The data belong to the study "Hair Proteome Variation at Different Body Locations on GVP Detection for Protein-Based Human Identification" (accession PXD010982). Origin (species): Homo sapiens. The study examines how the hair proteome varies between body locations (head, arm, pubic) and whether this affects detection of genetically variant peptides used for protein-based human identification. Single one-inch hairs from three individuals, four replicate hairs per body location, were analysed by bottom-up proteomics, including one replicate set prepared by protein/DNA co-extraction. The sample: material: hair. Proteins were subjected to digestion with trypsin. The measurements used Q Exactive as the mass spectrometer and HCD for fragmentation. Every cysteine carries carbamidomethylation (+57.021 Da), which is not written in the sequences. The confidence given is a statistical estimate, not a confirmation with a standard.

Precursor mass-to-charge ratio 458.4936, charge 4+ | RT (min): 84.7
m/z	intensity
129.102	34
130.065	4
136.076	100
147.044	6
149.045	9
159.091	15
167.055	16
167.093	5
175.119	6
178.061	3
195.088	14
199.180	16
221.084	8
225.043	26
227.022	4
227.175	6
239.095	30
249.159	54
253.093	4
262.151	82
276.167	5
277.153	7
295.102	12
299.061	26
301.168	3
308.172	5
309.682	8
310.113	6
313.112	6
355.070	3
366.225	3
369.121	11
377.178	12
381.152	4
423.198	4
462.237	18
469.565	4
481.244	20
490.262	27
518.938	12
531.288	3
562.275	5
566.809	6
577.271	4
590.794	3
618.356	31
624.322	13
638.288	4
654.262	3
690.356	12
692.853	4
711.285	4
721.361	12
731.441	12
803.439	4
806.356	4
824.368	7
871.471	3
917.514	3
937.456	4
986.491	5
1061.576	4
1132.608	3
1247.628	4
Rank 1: YIIGHDAGSWLKIDSR (high, 99%)
PTMs: none; Chemical formula: C83H127N23O24; Calculated monoisotopic mass: 1829.9424 Da; Precursor mass error: +1.6 ppm; Share of listed intensity explained: 66%; Backbone bonds with an ion: 13 of 15; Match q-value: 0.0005; From protein: Desmoglein-4 (DSG4, Q86SJ6); Residues: 427-442; Protein's organism: Homo sapiens; Measured neutral mass: 1829.945 Da; Residues the ladder does not order: Y1-I2, G8-S9
Peak identities:
* 136.076 = Y immonium
* 159.091 = W immonium
* 167.093 = GH-CO internal
* 175.119 = y1
* 195.088 = GH internal
* 199.180 = II-CO internal
* 227.175 = II internal
* 249.159 = a2
* 253.093 = HD internal
* 262.151 = y2
* 277.153 = b2
* 301.168 = y5-NH3^2
* 308.172 = IGH internal
* 309.682 = y5^2
* 310.113 = GHD internal
* 366.225 = y6^2
* 377.178 = y3
* 381.152 = GHDA internal
* 423.198 = IGHD internal
* 462.237 = y12^3
* 481.244 = y13^3
* 490.262 = y4
* 518.938 = y14^3
* 531.288 = y9^2
* 566.809 = y10^2
* 618.356 = y5
* 624.322 = y11^2
* 692.853 = y12^2
* 721.361 = y13^2
* 731.441 = y6
* 917.514 = y7
* 1061.576 = y9
* 1132.608 = y10
* 1247.628 = y11